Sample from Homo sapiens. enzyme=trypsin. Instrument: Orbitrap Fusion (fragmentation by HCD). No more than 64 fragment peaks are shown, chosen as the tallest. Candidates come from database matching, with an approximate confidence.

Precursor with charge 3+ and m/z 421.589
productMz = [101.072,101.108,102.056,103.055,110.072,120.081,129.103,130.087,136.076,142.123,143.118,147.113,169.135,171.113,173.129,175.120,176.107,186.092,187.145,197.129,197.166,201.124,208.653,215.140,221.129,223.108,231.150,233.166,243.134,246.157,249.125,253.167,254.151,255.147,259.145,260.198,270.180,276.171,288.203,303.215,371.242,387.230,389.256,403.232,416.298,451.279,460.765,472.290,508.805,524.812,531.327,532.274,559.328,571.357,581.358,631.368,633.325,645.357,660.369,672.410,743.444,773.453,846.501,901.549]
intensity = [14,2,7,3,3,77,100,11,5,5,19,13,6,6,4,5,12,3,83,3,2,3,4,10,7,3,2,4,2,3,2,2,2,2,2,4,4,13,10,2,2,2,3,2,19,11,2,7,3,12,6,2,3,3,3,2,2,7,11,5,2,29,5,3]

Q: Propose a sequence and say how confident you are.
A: TLFKLEDLRK (prob. 0.99)

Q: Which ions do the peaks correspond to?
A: 101.108 (immonium K) | 102.056 (immonium E) | 120.081 (immonium F) | 129.103 (y1-H2O) | 130.087 (y1-NH3) | 147.113 (y1) | 187.145 (a2) | 197.129 (b2-H2O) | 208.653 (y3++) | 215.140 (b2) | 243.134 (internal LE) | 276.171 (internal FK) | 303.215 (y2) | 387.230 (y6++) | 389.256 (internal LFK) | 416.298 (y3) | 451.279 (y7++) | 472.290 (b4-H2O) | 524.812 (y8++) | 531.327 (y4) | 581.358 (y9++) | 660.369 (y5) | 773.453 (y6) | 901.549 (y7)

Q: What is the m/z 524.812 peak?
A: m/z 524.812, ion y8++, the last 8 residues (FKLEDLRK), charge 2+.

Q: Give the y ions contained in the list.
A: y1, y2, y3, y4, y5, y6, y7, y8 and y9.

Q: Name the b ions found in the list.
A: b2.